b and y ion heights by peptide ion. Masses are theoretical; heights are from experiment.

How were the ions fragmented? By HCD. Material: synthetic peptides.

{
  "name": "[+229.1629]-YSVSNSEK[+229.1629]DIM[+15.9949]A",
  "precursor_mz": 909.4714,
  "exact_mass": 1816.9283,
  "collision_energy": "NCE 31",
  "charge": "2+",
  "masses": [237.090, 393.234, 480.266, 579.334, 666.366, 677.374, 734.888, 780.409, 791.430, 822.459, 864.948, 996.484, 1038.534, 1152.577, 1239.609, 1425.709],
  "heights": [40, 180, 120, 120, 70, 110, 999, 40, 390, 50, 160, 80, 30, 20, 60, 60],
  "ion": ["y2", "b1", "b2", "b3", "b4", "b8++", "b9++", "b5", "b10++", "y5", "b11++", "b7", "y7", "y8", "y9", "y11"]
}

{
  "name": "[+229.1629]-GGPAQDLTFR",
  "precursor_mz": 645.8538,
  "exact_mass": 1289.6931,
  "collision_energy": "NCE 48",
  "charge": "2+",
  "masses": [175.119, 287.192, 322.187, 344.213, 423.235, 441.266, 512.303, 536.319, 640.362, 651.346, 755.389, 850.442, 868.473, 1004.516],
  "heights": [999, 290, 150, 599, 90, 50, 460, 480, 170, 30, 659, 30, 30, 40],
  "ion": ["y1", "b1", "y2", "b2", "y3", "b3", "b4", "y4", "b5", "y5", "b6", "y7", "b7", "y9"]
}

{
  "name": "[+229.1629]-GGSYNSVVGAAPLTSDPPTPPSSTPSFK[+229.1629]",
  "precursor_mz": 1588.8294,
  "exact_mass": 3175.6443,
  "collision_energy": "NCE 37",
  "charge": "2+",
  "masses": [344.213, 376.276, 431.245, 523.344, 594.308, 610.376, 707.429, 708.351, 795.383, 808.477, 894.452, 982.541, 993.520, 1050.542, 1079.593, 1121.579, 1176.646, 1192.616, 1277.694, 1374.747, 1471.799, 1705.859],
  "heights": [20, 250, 120, 120, 120, 60, 999, 210, 549, 170, 709, 60, 549, 430, 150, 589, 929, 470, 60, 100, 460, 80],
  "ion": ["b2", "y1", "b3", "y2", "b4", "y3", "y4", "b5", "b6", "y5", "b7", "y7", "b8", "b9", "y8", "b10", "y9", "b11", "y10", "y11", "y12", "b16"]
}

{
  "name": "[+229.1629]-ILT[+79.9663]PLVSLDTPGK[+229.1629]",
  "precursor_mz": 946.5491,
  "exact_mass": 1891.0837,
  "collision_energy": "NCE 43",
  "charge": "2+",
  "masses": [343.254, 376.276, 433.297, 456.338, 530.350, 631.398, 746.425, 859.509, 946.558, 1045.609, 1255.746],
  "heights": [999, 490, 90, 360, 959, 509, 100, 40, 210, 60, 60],
  "ion": ["b1", "y1", "y2", "b2", "y3", "y4", "y5", "y6", "b6", "y8", "y10"]
}

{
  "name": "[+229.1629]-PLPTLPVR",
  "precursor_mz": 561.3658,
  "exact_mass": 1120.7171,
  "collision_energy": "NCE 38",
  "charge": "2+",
  "masses": [175.119, 274.187, 327.223, 341.716, 371.240, 440.307, 484.324, 585.372, 638.407, 682.425, 751.492, 795.509, 848.544],
  "heights": [999, 10, 20, 10, 150, 559, 40, 40, 320, 529, 480, 90, 40],
  "ion": ["y1", "y2", "b1", "y6++", "y3", "b2", "y4", "y5", "b4", "y6", "b5", "y7", "b6"]
}

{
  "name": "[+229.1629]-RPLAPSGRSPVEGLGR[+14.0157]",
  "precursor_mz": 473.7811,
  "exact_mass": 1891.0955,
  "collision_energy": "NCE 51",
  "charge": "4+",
  "masses": [189.135, 193.639, 242.166, 246.156, 298.708, 334.226, 355.556, 359.240, 371.216, 382.753, 386.271, 416.262, 426.269, 454.779, 483.324, 492.954, 532.830, 545.304, 564.810, 596.408, 613.336, 644.373, 667.445, 741.425, 828.457, 908.552],
  "heights": [999, 180, 70, 310, 150, 280, 100, 70, 20, 130, 290, 789, 200, 200, 50, 30, 30, 480, 70, 110, 80, 190, 130, 300, 110, 60],
  "ion": ["y1", "b1++", "b2++", "y2", "b3++", "b4++", "b8+++", "y3", "y7++", "b5++", "b1", "y4", "b6++", "b7++", "b2", "b12+++", "b8++", "y5", "y11++", "b3", "y12++", "y6", "b4", "y7", "y8", "b7"]
}

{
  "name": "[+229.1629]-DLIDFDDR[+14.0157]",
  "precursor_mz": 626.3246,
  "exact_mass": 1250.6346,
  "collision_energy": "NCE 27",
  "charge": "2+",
  "masses": [189.135, 304.162, 345.197, 458.281, 566.257, 571.365, 681.284, 686.392, 907.452, 948.488, 1063.515],
  "heights": [370, 999, 110, 60, 170, 50, 20, 190, 10, 160, 30],
  "ion": ["y1", "y2", "b1", "b2", "y4", "b3", "y5", "b4", "y7", "b6", "b7"]
}

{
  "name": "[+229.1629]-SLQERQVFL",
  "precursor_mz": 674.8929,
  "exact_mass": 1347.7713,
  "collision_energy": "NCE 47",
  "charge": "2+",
  "masses": [132.102, 279.170, 317.202, 422.248, 430.286, 486.277, 535.811, 558.345, 662.398, 687.387, 791.441, 843.489, 919.500, 1032.584],
  "heights": [80, 200, 759, 490, 899, 130, 30, 999, 190, 549, 50, 200, 90, 100],
  "ion": ["y1", "y2", "b1", "b5++", "b2", "b6++", "b7++", "b3", "y5", "b4", "y6", "b5", "y7", "y8"]
}

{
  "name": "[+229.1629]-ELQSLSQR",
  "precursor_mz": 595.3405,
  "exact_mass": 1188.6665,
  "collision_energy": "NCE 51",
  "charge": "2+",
  "masses": [175.119, 303.178, 359.213, 390.210, 472.297, 503.294, 590.326, 600.355, 687.387, 718.384, 831.468],
  "heights": [699, 110, 999, 80, 639, 40, 70, 589, 260, 30, 80],
  "ion": ["y1", "y2", "b1", "y3", "b2", "y4", "y5", "b3", "b4", "y6", "y7"]
}

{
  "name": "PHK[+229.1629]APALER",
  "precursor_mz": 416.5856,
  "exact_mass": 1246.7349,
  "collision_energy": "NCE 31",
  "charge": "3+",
  "masses": [175.119, 235.119, 293.171, 296.692, 332.211, 380.737, 417.246, 472.798, 488.283, 507.319, 575.848, 585.336, 656.373, 663.414],
  "heights": [210, 609, 80, 500, 400, 50, 310, 30, 60, 999, 400, 829, 370, 20],
  "ion": ["y1", "b2", "y5++", "b3++", "b4++", "b5++", "y3", "b7++", "y4", "y7++", "y8++", "y5", "y6", "b4"]
}